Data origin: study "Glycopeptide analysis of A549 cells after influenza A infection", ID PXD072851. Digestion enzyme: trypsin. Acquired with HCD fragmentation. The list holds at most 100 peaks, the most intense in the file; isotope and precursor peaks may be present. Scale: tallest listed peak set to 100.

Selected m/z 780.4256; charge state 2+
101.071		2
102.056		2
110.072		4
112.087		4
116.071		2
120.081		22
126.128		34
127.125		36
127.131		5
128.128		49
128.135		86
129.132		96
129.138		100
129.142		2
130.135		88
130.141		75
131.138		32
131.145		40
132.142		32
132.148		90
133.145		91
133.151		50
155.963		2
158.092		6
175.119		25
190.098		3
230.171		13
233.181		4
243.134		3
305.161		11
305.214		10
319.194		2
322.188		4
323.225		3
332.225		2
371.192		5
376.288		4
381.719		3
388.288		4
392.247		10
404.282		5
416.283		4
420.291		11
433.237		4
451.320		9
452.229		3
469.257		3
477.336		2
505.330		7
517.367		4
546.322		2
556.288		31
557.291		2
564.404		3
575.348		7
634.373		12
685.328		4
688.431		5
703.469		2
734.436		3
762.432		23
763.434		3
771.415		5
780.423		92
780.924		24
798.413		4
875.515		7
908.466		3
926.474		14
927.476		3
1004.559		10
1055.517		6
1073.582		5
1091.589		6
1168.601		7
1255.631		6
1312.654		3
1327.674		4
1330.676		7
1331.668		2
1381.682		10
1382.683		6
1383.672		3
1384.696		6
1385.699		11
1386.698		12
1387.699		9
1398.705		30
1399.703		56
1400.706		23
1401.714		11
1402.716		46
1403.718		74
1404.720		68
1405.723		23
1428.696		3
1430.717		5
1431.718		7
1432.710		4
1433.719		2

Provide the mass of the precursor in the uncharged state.
The neutral mass is 1558.837 Da, from (m/z − 1.00728) × 2.

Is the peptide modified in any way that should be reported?
Yes. Modification list: a TMTpro tag on the N-terminus.

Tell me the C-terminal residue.
Arginine, R.

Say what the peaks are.
175.119 y1 +R, 322.188 y2 +F, 469.257 y3 +F, 556.288 y4 +S, 685.328 y5 +E, 798.413 y6 +I, 926.474 y7 +Q, 1055.517 y8 +E, 1168.601 y9 +L, 392.247 b1 +(+304.21)-S, 505.330 b2 +L, 634.373 b3 +E, 762.432 b4 +Q, 875.515 b5 +I, 1004.559 b6 +E, 1091.589 b7 +S, 158.092 y1-NH3, 305.161 y2-NH3, 452.229 y3-NH3, 908.466 y7-H2O, 1073.582 b7-H2O, 477.336 a2, 734.436 a4, 771.415 precursor-H2O++, 780.423 precursor++, 371.192 LEQ internal, 101.071 immonium Q, 102.056 immonium E, 112.087 immonium R-NH3, 120.081 immonium F, 305.214 whole tag, 126.128 reporter, 127.125 reporter, 127.131 reporter, 128.128 reporter, 128.135 reporter, 129.132 reporter, 129.138 reporter, 129.142 reporter, 130.135 reporter, 130.141 reporter, 131.138 reporter, 131.145 reporter, 132.142 reporter, 132.148 reporter, 133.145 reporter, 133.151 reporter, 557.291 y4 13C, 763.434 b4 13C, 780.924 precursor++ 13C, 927.476 y7 13C

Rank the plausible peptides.
(+304.21)-SLEQIESFFR
How sure: very strong, 99%

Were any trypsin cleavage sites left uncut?
No missed cleavages.

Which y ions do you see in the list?
y1, y2, y3, y4, y5, y6, y7, y8 and y9.